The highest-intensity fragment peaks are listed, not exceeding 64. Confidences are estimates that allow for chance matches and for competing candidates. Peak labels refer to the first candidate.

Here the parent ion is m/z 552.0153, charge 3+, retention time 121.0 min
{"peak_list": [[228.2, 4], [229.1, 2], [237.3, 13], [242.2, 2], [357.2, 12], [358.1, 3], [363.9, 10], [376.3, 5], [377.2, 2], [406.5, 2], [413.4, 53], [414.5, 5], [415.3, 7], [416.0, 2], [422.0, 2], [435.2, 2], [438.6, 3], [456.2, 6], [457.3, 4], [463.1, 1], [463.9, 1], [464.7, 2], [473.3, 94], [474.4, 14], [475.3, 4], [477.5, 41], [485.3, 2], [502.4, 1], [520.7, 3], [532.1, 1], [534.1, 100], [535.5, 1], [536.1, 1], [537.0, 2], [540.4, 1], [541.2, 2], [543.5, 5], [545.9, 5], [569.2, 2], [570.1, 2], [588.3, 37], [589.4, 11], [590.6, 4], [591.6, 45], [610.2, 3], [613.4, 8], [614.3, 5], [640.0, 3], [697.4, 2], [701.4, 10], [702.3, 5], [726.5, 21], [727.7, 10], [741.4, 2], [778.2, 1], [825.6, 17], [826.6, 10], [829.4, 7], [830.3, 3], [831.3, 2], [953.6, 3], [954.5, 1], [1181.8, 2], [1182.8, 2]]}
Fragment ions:
m/z 376.3: y1+
m/z 473.3: y2+
m/z 237.3: y2++
m/z 588.3: y3+
m/z 701.4: y4+
m/z 829.4: y5+
m/z 415.3: y5++
m/z 464.7: y6++
m/z 613.4: b4+
m/z 726.5: b5+
m/z 363.9: b5++
m/z 825.6: b6+
m/z 413.4: b6++
m/z 953.6: b7+
m/z 477.5: b7++
m/z 534.1: b8++
m/z 1181.8: b9+
m/z 591.6: b9++
m/z 640.0: b10++
m/z 377.2: y1+ 13C
m/z 474.4: y2+ 13C
m/z 589.4: y3+ 13C
m/z 702.3: y4+ 13C
m/z 826.6: b6+ 13C
m/z 830.3: y5+ 13C
m/z 954.5: b7+ 13C
m/z 1182.8: b9+ 13C
Peptide: (tmt)-ALAQIVQLDPK(tmt)
Estimated confidence: high, 99%
Elemental formula: C70[13C]8H134N16[15N]2O20
Calculated mass: 1653.0231 Da
Error: +0.6 ppm
Explained intensity: 83%
Cleavages seen: 7 of 10
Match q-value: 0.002
Protein: AP-4 complex subunit epsilon (PAPYR_6593, A0ABQ8ULY5)

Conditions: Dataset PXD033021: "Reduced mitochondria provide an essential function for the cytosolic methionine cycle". The biological material was derived from Paratrimastix pyriformis. Experimental condition: material: cells; tmt channels: differential centrifugation subcellular fractions (LOPIT). Digestion enzyme: trypsin. How were the spectra acquired? On Orbitrap Fusion, using CID. Fragments were measured at unit resolution, so match them within 0.5 m/z.